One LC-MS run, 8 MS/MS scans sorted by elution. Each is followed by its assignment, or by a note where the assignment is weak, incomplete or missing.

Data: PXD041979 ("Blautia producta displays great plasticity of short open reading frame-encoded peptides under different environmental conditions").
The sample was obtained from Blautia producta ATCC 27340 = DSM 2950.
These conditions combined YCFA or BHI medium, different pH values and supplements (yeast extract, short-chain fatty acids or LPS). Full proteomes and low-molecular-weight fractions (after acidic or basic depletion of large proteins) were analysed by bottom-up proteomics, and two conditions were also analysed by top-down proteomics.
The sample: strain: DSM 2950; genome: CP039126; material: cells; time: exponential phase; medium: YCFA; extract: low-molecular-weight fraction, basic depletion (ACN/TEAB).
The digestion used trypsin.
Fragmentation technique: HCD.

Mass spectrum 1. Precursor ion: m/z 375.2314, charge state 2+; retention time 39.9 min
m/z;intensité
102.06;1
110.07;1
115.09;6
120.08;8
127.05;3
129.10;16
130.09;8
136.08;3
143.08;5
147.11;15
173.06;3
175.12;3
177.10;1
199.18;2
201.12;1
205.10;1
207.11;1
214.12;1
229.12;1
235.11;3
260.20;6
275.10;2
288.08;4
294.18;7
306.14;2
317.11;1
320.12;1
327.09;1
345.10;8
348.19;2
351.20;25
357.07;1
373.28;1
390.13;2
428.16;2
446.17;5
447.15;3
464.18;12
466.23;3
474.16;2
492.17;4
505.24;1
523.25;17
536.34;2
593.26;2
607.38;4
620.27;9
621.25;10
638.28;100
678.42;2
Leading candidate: AAAYILK, probability 0.99
Modified residues: none
Precursor error: -0.1 ppm
Matched intensity: 21%
Cleavages seen: 6 of 6
Peptide ends: one end was not made by the enzyme
Matched peaks: 129.10 = y1-H2O; 147.11 = y1; 130.09 = y1-NH3; 115.09 = a2; 260.20 = y2; 143.08 = b2; 607.38 = y5; 136.08 = immonium Y; 536.34 = y4; 678.42 = y6; 373.28 = y3; 214.12 = b3

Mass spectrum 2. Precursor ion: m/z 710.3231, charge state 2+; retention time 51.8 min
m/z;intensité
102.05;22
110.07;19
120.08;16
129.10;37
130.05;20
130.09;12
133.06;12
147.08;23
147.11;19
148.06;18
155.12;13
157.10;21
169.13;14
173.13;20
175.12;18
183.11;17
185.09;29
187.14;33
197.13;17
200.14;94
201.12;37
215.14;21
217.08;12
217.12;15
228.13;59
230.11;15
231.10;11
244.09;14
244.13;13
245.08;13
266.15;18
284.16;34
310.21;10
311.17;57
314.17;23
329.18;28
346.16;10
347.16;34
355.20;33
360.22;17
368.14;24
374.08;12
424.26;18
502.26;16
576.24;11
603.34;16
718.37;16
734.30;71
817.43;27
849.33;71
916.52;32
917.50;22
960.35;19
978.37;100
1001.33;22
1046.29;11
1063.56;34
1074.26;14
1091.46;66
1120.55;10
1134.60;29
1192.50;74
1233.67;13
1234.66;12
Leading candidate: NLTLEDGTNDGN[Deamidated]R, probability 0.95
Modified residues: deamidation on N12
Precursor error: +3.0 ppm
Matched intensity: 50%
Cleavages seen: 8 of 12
Matched peaks: 978.37 = y9; 200.14 = a2; 1192.50 = y11; 734.30 = y7; 849.33 = y8; 1091.46 = y10; 228.13 = b2; 311.17 = b3-H2O; 347.16 = y3; 187.14 = internal-LT-CO; 329.18 = b3; 102.05 = immonium E; 215.14 = internal-LT; 960.35 = y9-H2O; 424.26 = b4-H2O; 175.12 = y1; 197.13 = internal-LT-H2O; 245.08 = internal-ED; 217.08 = internal-ED-CO; 576.24 = y5

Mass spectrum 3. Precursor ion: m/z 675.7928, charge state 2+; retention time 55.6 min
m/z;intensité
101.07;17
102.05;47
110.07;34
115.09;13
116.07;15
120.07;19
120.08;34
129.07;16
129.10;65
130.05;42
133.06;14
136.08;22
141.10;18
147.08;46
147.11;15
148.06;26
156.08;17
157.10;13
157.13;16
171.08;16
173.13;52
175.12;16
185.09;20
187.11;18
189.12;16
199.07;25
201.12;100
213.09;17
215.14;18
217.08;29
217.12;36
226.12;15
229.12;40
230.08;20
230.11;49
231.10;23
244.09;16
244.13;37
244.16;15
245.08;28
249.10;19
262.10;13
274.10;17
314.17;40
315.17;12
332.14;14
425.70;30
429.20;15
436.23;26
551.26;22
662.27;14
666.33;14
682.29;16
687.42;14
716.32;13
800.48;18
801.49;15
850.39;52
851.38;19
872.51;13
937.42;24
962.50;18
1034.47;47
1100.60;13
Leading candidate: DNSPSPAMN[Deamidated]NFR, probability 0.98
Modified residues: deamidation on N9
Precursor error: +3.0 ppm
Matched intensity: 18%
Cleavages seen: 8 of 11
Matched peaks: 850.39 = y7; 1034.47 = y9; 120.08 = immonium F; 425.70 = y7²⁺; 436.23 = y3; 937.42 = y8; 551.26 = y4; 230.08 = b2; 682.29 = y5; 175.12 = y1

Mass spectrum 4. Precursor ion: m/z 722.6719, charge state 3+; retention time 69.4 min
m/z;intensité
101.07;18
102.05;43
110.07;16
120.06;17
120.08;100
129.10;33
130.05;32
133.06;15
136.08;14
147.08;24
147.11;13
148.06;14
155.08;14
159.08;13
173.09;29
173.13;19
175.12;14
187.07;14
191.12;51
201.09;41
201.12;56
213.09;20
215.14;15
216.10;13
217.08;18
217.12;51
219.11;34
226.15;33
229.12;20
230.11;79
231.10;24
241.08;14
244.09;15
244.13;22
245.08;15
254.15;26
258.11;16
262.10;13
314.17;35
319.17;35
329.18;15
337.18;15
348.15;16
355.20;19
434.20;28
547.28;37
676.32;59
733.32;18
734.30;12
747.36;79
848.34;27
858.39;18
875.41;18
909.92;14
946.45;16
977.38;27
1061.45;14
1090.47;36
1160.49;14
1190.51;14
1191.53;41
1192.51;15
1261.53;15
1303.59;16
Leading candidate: FAEEEQKLEDAQAELDSGR via the M+1 peak, probability 0.98
Modified residues: none
Matched intensity: 38%
Cleavages seen: 13 of 18
Matched peaks: 120.08 = immonium F; 747.36 = y7; 676.32 = y6; 191.12 = a2; 102.05 = immonium E; 547.28 = y5; 314.17 = internal-AEL; 319.17 = y3; 219.11 = b2; 434.20 = y4; 858.39 = y8-NH3; 875.41 = y8; 101.07 = immonium Q; 946.45 = y9; 348.15 = b3; 1303.59 = y12; 1190.51 = y11; 175.12 = y1; 734.30 = b6

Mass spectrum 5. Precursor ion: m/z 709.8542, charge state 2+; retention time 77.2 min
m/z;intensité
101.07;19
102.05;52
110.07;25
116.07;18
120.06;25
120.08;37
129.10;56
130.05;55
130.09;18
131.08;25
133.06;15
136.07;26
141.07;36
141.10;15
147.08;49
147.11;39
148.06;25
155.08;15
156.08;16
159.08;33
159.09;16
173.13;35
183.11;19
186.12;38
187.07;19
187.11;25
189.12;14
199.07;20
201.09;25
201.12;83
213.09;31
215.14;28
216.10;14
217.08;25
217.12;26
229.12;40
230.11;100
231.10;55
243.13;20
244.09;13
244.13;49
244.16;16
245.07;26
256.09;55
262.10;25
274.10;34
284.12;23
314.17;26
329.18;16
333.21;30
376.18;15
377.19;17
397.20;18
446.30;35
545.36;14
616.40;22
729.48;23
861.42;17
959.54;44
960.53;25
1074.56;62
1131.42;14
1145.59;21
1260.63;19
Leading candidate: GTDADN[Deamidated]DLAVISVK, probability 0.95
Modified residues: deamidation on N6
Precursor error: +0.1 ppm
Matched intensity: 30%
Cleavages seen: 10 of 13
Matched peaks: 1074.56 = y10; 129.10 = y1-H2O; 256.09 = b3-H2O; 959.54 = y9; 147.11 = y1; 141.07 = b2-H2O; 446.30 = y4; 274.10 = b3; 159.08 = b2; 333.21 = y3; 131.08 = a2; 729.48 = y7; 616.40 = y6; 1145.59 = y11; 1260.63 = y12; 130.09 = y1-NH3; 545.36 = y5

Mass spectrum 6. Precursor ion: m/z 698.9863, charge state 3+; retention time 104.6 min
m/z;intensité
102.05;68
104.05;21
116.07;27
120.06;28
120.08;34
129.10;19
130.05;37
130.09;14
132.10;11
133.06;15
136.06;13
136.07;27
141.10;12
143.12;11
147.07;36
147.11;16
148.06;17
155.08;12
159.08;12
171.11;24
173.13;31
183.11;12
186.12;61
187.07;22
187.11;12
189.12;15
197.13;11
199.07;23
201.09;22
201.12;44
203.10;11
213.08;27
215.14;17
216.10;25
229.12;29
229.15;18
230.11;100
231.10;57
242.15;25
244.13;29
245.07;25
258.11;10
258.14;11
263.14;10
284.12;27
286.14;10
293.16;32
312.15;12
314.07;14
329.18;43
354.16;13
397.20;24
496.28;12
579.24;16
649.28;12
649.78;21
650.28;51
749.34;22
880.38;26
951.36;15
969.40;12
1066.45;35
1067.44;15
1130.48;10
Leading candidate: VAAISAGDDEVGEMVADAMDK via the M+1 peak, probability 0.90
Modified residues: none
Matched intensity: 25%
Cleavages seen: 8 of 20
Matched peaks: 102.05 = immonium E; 650.28 = y6; 1066.45 = y10; 244.13 = y2-H2O; 880.38 = y8; 242.15 = b3; 171.11 = b2; 749.34 = y7; 104.05 = immonium M; 129.10 = y1-H2O; 579.24 = y5; 147.11 = y1; 130.09 = y1-NH3; 143.12 = a2

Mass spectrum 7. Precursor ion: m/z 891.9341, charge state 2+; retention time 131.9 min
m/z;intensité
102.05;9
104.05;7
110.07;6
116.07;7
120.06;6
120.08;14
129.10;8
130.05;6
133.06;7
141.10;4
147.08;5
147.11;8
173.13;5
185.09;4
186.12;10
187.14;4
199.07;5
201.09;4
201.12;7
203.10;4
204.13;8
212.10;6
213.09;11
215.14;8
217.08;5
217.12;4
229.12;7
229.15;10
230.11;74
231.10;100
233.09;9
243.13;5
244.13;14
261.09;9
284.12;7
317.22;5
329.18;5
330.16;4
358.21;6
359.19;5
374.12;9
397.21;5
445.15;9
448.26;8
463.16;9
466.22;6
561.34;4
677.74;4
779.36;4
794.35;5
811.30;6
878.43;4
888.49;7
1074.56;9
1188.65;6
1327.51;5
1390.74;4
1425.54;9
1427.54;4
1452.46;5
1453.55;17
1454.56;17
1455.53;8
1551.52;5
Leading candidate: EMMAMLWAQQIMLGK via the M+2 peak, probability 0.99
Modified residues: none
Matched intensity: 21%
Cleavages seen: 9 of 14
Matched peaks: 186.12 = y2-H2O; 102.05 = a1; 233.09 = a2; 445.15 = b4-H2O; 374.12 = b3-H2O; 463.16 = b4; 1074.56 = y9; 261.09 = b2; 129.10 = y1-H2O; 204.13 = y2; 147.11 = y1; 448.26 = y4; 104.05 = immonium M; 888.49 = y8; 317.22 = y3; 561.34 = y5

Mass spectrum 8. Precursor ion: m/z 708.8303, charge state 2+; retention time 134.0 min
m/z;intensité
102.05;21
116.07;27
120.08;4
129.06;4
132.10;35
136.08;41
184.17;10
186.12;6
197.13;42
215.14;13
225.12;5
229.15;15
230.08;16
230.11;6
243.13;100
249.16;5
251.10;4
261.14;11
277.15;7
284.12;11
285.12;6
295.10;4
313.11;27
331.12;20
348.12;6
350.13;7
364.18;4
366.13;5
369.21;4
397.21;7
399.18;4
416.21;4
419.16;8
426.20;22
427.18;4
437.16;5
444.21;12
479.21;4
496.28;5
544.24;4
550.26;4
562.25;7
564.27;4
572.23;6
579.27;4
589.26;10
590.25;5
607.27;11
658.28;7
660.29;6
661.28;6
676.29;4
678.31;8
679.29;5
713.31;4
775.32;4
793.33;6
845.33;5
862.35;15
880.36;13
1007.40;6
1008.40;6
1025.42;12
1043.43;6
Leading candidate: NN[Deamidated]TLYADSYLEI, probability 0.50; N[Deamidated]NTLYADSYLEI, probability 0.45
Matched peaks (best match): 243.13 = y2-H2O; 197.13 = internal-TL-H2O; 136.08 = immonium Y; 132.10 = y1; 313.11 = b3-H2O; 426.20 = b4-H2O; 102.05 = immonium E; 331.12 = b3; 230.08 = b2; 862.35 = b8-H2O; 215.14 = internal-TL; 880.36 = b8; 1025.42 = b9-H2O; 444.21 = b4; 261.14 = y2; 607.27 = b5; 589.26 = b5-H2O; 678.31 = b6; 277.15 = internal-LY; 350.13 = internal-YAD; 661.28 = b6-NH3; 793.33 = b7; 1043.43 = b9; 348.12 = internal-DSY-H2O; 660.29 = b6-H2O; 249.16 = internal-LY-CO; 366.13 = internal-DSY; 590.25 = b5-NH3; 437.16 = internal-YADS; 251.10 = internal-SY; 427.18 = b4-NH3; 479.21 = internal-DSYL; 416.21 = a4; 579.27 = a5; 364.18 = internal-SYL; 775.32 = b7-H2O